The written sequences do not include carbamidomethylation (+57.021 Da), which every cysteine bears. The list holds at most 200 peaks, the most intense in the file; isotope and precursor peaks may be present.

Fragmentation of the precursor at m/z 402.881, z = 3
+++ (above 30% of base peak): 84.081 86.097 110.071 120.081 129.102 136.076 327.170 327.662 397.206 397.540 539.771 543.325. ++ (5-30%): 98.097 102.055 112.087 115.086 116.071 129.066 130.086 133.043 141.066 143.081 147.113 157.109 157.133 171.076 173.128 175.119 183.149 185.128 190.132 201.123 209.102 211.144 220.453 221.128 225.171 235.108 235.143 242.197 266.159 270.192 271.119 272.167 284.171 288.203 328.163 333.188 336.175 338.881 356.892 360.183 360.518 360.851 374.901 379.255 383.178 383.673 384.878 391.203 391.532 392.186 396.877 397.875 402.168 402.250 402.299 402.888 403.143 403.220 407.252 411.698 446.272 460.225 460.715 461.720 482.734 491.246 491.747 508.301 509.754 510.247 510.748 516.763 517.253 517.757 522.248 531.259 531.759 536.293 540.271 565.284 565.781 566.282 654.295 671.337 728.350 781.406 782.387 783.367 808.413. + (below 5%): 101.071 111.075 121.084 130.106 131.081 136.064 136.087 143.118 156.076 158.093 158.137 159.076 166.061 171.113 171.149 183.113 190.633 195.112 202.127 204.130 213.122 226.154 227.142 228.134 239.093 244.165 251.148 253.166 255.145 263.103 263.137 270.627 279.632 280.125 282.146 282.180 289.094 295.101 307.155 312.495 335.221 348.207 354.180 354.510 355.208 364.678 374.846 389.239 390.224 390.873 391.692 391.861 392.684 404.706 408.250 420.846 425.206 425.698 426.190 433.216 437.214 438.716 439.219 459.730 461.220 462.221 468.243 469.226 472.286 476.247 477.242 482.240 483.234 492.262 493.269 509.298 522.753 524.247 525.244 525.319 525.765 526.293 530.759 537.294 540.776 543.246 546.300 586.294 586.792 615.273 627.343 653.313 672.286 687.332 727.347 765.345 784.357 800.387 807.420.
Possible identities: not identified
Neutral mass: 1205.621 Da

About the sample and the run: Cleaved with trypsin. Recorded with HCD fragmentation (instrument: Q Exactive HF).